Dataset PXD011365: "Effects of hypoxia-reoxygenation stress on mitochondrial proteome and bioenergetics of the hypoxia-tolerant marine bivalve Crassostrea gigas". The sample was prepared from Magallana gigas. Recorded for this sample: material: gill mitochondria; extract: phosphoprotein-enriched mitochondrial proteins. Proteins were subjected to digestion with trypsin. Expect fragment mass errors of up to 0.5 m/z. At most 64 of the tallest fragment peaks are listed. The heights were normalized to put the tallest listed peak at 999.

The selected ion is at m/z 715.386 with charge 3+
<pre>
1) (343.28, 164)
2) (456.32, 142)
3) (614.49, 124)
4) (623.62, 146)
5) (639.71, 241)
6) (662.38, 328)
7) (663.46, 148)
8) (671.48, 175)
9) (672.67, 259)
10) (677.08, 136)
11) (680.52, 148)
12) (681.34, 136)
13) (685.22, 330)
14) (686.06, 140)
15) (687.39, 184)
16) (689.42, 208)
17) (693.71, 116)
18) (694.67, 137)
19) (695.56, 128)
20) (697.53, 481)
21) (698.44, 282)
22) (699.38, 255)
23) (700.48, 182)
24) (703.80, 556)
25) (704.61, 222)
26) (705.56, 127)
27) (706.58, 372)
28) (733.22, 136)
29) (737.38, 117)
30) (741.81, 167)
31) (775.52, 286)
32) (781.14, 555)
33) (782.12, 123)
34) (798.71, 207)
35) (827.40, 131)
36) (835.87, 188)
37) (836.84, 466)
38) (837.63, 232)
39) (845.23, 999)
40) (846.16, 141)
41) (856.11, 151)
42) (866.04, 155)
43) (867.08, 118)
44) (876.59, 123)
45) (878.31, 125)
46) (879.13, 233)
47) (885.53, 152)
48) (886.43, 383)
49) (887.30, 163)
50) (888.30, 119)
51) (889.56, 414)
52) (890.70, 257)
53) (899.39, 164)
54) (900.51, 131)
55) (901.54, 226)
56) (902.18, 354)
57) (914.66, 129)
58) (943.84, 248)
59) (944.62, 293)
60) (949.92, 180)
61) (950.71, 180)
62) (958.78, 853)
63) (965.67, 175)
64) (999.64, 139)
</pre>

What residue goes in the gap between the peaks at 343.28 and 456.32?
The residue mass of leucine or isoleucine (L/I) is 113.08, which matches the gap of 113.04.

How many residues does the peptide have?
19 residues long.

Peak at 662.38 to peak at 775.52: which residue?
The difference is 113.14, which corresponds to leucine or isoleucine (L/I), residue mass 113.08.

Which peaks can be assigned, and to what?
662.38: y6
775.52: y7
889.56: y8
623.62: y11++
737.38: y13++
781.14: y14++
845.23: y15++
901.54: y16++
958.78: y17++
343.28: b3
456.32: b4
671.48: b6
685.22: b12++
856.11: b15++
999.64: b18++
899.39: b8 or b16++
663.46: y6 M+1
890.70: y8 M+1

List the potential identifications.
DLNIQSEVDKINIDLSTVK
Est. probability: 99%

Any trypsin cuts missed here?
1 left uncut: after K10.

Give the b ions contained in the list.
b3, b4, b6, b12, b15 and b18.